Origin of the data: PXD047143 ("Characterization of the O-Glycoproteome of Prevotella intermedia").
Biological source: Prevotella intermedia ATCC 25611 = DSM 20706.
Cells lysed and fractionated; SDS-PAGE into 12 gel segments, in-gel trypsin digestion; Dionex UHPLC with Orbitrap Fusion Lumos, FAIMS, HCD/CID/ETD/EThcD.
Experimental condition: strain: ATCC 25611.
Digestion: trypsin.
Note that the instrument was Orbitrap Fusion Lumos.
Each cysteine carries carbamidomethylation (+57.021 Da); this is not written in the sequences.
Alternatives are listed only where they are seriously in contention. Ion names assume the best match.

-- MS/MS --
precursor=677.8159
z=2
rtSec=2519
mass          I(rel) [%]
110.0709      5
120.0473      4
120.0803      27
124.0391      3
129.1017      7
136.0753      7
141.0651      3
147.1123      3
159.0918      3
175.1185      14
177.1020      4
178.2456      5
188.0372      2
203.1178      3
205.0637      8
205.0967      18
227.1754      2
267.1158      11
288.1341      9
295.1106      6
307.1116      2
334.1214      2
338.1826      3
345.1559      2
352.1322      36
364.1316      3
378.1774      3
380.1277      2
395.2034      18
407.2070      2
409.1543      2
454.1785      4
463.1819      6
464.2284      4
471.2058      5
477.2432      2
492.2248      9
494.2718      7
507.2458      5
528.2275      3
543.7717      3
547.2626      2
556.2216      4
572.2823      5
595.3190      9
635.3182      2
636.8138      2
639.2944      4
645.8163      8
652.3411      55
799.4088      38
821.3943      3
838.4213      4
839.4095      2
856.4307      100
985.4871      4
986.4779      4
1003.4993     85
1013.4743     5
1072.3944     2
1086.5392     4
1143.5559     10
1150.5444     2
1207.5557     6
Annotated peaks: y1 175.1185 | y2 338.1826 | y3 395.2034 | y4 494.2718 | y5 595.3190 | y6 652.3411 | y7 799.4088 | y8 856.4307 | y9 1003.4993 | y10 1150.5444 | y11 1207.5557 | b2 205.0967 | b3 352.1322 | b5 556.2216 | y3-NH3 378.1774 | y4-NH3 477.2432 | y6-NH3 635.3182 | y8-H2O 838.4213 | y8-NH3 839.4095 | y9-H2O 985.4871 | y9-NH3 986.4779 | y10-CH4SO 1086.5392 | y11-CH4SO 1143.5559 | b3-CH4SO 288.1341 | b3-H2O 334.1214 | b5-CH4SO 492.2248 | b6-CH4SO 639.2944 | a2 177.1020 | a5 528.2275 | parent-CH4SO(2+) 645.8163 | int. GM(ox) 205.0637 | int. M(ox)F-CO 267.1158 | int. M(ox)F 295.1106 | int. GM(ox)FG 409.1543 | imm(F) 120.0803 | imm(Y) 136.0753
Assignment: FGM(ox)FGFGTVGYR
Confidence: almost certain, 99%
Runners-up: n/a
Modifications: oxidation on M3
Formula: C64H87N15O16S
Calculated monoisotopic mass: 1353.6176 Da
Precursor mass error: -0.3 ppm
Matched intensity: 85%
Backbone bonds with an ion: 11 of 11
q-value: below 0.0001
Measured neutral mass: 1353.617 Da
Residues whose order the peaks leave open: none